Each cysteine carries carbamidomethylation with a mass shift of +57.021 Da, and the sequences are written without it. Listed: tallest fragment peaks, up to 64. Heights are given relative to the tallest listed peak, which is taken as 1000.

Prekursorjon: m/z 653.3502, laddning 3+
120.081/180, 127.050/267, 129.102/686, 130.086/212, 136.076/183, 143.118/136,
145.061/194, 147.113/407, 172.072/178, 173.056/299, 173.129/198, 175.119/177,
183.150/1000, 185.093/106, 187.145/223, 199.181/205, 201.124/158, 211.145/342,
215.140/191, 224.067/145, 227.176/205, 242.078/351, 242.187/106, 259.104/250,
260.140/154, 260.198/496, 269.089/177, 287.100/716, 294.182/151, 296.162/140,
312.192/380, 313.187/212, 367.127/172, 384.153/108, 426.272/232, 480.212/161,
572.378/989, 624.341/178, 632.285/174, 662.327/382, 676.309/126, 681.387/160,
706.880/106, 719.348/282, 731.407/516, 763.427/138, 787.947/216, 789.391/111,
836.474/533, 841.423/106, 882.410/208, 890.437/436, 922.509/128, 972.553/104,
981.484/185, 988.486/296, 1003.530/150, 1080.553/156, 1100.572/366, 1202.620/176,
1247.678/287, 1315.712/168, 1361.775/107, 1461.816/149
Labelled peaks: y1 (147.113), y2 (260.198), y5 (572.378), y8 (972.553), y10 (1247.678), y10^2 (624.341), y12 (1461.816), y12^2 (731.407), y13^2 (787.947), y14^2 (836.474), b2 (173.056), b3 (287.100), b4 (384.153), y1-H2O (129.102), y1-NH3 (130.086), y2-H2O (242.187), b3-H2O (269.089), b4-NH3 (367.127), b5-NH3 (480.212), a2 (145.061), a3 (259.104), int. PIT-H2O (294.182), int. PIT (312.192), int. PSK (313.187), int. PSKI (426.272), imm. F (120.081)
Matches:
1. N(deam)GNPITIFQERDPSKIK - toss-up
2. NGN(deam)PITIFQERDPSKIK - toss-up
Same sequence; the site is what is uncertain.

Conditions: Sampled organism(s): Homo sapiens. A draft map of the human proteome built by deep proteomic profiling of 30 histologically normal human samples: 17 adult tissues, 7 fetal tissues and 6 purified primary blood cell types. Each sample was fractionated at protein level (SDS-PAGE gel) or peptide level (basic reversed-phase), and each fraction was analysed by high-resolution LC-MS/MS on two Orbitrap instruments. Fragment ions were generated by HCD.